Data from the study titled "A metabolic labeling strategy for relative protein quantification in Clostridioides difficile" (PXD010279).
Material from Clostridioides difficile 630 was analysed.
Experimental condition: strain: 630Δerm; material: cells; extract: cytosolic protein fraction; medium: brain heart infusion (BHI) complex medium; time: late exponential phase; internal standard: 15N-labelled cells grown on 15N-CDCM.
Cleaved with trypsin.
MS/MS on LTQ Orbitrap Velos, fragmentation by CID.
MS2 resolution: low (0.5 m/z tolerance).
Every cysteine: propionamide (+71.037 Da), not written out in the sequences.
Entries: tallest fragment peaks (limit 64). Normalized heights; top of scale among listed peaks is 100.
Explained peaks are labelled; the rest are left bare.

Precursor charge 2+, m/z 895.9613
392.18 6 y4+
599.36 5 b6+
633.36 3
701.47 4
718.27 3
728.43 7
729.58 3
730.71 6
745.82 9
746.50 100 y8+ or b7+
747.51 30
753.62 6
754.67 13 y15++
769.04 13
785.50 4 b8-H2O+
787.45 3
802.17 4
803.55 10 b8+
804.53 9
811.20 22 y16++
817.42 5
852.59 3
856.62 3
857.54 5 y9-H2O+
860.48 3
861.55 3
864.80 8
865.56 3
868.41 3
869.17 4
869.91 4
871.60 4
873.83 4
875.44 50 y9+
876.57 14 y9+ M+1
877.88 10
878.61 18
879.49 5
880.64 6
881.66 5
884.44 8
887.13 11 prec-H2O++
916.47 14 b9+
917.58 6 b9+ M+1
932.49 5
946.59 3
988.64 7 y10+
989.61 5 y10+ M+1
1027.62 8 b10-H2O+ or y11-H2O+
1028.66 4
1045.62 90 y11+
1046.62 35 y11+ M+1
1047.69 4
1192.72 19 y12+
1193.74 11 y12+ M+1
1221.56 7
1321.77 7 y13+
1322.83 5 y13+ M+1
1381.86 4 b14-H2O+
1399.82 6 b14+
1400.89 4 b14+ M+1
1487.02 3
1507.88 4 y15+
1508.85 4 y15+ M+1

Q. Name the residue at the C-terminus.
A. K = lysine.

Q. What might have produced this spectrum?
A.
* VAIGEEFGLEPGSISTGK	very high, 99%

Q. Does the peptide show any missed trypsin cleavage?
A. No site was missed.

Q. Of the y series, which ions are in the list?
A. y4, y9, y10, y11, y12, y13, y15 and y16.

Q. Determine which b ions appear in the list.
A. b6, b8, b9 and b14.